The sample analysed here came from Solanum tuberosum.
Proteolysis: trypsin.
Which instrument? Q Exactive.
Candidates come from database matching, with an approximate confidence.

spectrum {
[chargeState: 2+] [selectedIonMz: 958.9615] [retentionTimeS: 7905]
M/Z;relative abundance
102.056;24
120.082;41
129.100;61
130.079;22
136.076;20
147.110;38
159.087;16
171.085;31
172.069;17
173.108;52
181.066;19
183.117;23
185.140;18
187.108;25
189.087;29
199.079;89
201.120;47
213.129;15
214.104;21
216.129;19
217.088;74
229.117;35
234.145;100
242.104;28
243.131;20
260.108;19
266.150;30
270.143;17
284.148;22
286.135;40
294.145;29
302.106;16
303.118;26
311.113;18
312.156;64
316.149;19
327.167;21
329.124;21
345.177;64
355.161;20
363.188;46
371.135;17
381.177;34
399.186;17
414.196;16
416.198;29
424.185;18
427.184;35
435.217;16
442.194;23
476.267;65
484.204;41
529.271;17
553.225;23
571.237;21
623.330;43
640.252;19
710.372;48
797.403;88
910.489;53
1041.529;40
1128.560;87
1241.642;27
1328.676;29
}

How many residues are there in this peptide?
It contains 18 residues.

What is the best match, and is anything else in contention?
  ESLDGSSLSMLSSFLESK (0.99)

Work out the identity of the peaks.
234.145 is y2; 363.188 is y3; 476.267 is y4; 710.372 is y6; 797.403 is y7; 910.489 is y8; 1041.529 is y9; 1128.560 is y10; 1241.642 is y11; 1328.676 is y12; 345.177 is y3-H2O; 312.156 is b3-H2O; 427.184 is b4-H2O; 484.204 is b5-H2O; 571.237 is b6-H2O; 102.056 is a1; 189.087 is a2; 229.117 is internal LD; 316.149 is internal SLD; 120.082 is imm(F)

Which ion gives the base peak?
It is y2 at m/z 234.145: the last 2 residues (SK), charge 1+.

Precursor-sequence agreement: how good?
The calculated m/z comes out at 958.9615, for an error of 0.0 ppm.

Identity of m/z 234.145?
What appears at m/z 234.145 is y2, namely the last 2 residues (SK), charge 1+.

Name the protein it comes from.
CBM20 domain-containing protein (KY290_038566, A0ABQ7U0J2), residues 461 to 478; number of other genes with the same peptide: 1.